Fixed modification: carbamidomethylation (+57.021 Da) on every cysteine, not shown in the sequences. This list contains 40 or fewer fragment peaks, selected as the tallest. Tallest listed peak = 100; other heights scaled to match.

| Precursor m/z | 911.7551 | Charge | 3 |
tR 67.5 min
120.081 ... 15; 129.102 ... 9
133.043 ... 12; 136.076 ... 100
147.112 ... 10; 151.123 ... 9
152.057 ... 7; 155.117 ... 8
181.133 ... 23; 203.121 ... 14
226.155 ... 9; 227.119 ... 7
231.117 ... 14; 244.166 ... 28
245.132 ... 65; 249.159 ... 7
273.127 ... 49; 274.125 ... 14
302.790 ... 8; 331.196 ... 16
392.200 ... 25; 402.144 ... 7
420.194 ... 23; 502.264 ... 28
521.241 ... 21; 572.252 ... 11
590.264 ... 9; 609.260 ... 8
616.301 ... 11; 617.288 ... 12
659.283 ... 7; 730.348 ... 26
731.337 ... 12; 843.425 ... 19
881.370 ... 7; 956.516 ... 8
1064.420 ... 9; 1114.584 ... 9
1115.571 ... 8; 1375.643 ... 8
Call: (+26)-M(ox)VFTSSADGGSYICTGTLLNNGNSPK
Certainty: 0.90
Calculated monoisotopic mass: 2732.2422 Da; Matched intensity: 75%; Bond coverage: 14 of 25; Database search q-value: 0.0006; Neutral mass: 2732.243 Da; Order taken from the database: M1-V2, S5-D8, G9-I13, C14-T15, G16-T17, G22-N23
Explained peaks: {"F immonium": 120.081, "y1-H2O": 129.102, "C(cam) immonium": 133.043, "Y immonium": 136.076, "y1": 147.112, "y2-H2O": 226.155, "y2": 244.166, "a2": 245.132, "b2": 273.127, "y3": 331.196, "a3": 392.200, "b3": 420.194, "y5": 502.264, "b4": 521.241, "b5-H2O": 590.264, "y6": 616.301, "y7": 730.348, "y8": 843.425, "b8": 881.370, "y9": 956.516, "b11-H2O": 1064.420, "y11": 1114.584, "y13": 1375.643}

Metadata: Proteins were cut into peptides with trypsin. The mass spectrometer was Q Exactive HF.